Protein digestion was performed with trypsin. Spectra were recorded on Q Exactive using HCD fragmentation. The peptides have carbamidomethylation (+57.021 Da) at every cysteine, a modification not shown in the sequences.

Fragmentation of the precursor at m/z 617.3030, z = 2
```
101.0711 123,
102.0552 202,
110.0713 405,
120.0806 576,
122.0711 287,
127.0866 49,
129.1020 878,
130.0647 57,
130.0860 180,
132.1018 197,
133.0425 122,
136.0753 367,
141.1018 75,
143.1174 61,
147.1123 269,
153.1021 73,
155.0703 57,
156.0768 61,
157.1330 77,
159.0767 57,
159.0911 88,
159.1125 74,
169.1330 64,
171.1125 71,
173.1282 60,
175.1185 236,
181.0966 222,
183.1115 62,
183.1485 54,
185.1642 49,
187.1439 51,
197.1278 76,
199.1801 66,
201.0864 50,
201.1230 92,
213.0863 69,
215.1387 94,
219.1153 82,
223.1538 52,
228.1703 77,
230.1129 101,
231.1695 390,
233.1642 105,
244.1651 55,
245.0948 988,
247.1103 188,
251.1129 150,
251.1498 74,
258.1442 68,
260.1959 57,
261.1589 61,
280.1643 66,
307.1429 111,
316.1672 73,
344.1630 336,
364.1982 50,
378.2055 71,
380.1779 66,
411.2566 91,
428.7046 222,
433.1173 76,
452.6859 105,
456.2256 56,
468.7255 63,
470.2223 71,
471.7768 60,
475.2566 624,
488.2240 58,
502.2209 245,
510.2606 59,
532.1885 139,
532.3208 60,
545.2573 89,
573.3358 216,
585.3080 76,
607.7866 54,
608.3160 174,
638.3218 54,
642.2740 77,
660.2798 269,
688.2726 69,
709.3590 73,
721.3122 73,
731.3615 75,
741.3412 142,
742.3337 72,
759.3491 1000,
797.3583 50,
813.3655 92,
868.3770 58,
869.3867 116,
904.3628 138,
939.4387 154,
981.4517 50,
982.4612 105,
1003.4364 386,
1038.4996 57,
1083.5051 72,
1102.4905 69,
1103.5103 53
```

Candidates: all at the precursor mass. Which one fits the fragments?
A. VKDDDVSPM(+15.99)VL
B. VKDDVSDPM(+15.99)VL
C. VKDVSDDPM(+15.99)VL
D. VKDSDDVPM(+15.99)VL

VKDSDDVPM(+15.99)VL, option D. The b and y ion matches total 11 for A, 11 for B, 11 for C and 13 for D.

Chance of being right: 99%
Peak labels:
mz,ion
132.1018,y1
231.1695,y2
378.2055,y3
475.2566,y4
228.1703,b2
545.2573,b5
660.2798,b6
759.3491,b7
380.1779,b7++
428.7046,b8++
1003.4364,b9
502.2209,b9++
1102.4905,b10
411.2566,y4-CH4SO
642.2740,b6-H2O
741.3412,b7-H2O
939.4387,b9-CH4SO
1038.4996,b10-CH4SO
585.3080,prec-CH4SO++
344.1630,internal-VPM(+15.99)
433.1173,internal-DSDD